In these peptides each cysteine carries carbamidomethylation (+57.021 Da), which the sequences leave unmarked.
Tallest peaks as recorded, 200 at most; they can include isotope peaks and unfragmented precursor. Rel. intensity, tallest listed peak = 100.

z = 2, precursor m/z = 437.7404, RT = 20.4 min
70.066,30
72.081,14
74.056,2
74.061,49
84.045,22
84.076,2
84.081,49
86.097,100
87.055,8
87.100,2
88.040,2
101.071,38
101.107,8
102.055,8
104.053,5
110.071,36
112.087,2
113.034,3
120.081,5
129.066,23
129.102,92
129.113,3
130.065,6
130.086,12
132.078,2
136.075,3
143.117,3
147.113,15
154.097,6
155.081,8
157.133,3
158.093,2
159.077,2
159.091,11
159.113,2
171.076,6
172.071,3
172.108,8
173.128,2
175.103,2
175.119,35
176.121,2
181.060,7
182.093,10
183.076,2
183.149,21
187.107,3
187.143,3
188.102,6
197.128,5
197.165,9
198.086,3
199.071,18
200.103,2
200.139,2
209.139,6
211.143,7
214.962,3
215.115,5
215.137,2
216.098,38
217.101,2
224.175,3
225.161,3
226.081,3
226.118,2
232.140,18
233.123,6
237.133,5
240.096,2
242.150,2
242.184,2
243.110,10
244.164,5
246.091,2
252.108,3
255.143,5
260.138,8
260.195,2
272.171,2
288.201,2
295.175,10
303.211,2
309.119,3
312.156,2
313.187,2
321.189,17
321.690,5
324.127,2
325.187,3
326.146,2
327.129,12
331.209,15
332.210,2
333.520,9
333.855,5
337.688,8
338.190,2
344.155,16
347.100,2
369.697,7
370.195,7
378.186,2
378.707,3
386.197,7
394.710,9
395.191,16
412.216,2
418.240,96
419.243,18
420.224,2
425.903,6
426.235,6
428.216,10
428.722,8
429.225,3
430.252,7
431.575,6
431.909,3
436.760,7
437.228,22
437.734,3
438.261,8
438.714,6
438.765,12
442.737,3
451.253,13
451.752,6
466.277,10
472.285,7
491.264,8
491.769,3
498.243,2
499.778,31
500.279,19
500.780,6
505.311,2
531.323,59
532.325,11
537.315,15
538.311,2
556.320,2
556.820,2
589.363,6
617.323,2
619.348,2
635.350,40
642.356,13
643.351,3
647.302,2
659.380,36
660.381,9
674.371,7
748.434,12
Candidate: TNQLSVGR (confidence 99%)
PTMs: none; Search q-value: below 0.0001; Measured neutral mass: 873.466 Da
Ion assignments:
- 72.081: immonium V
- 74.061: a1
- 84.045: immonium Q-NH3
- 86.097: immonium L/I
- 87.055: immonium N
- 87.100: immonium L/I isotope
- 101.071: immonium Q
- 112.087: immonium R-NH3
- 129.113: immonium R
- 158.093: y1-NH3
- 159.113: internal SV-CO
- 175.119: y1
- 176.121: y1 isotope
- 187.107: internal SV
- 188.102: a2
- 198.086: b2-H2O
- 199.071: b2-NH3
- 215.115: y2-NH3
- 216.098: b2
- 217.101: b2 isotope
- 232.140: y2
- 242.150: internal QL
- 243.110: internal NQ
- 321.189: y6-H2O++
- 321.690: y6-H2O++ isotope
- 326.146: b3-H2O
- 327.129: b3-NH3
- 331.209: y3
- 332.210: y3 isotope
- 344.155: b3
- 378.707: y7-NH3++
- 418.240: y4
- 419.243: y4 isotope
- 531.323: y5
- 532.325: y5 isotope
- 642.356: y6-NH3
- 659.380: y6
- 660.381: y6 isotope

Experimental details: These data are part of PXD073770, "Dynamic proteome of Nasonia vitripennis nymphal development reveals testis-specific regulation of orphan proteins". Source species: Nasonia vitripennis. Protein digestion was performed with trypsin. MS used: Q Exactive HF.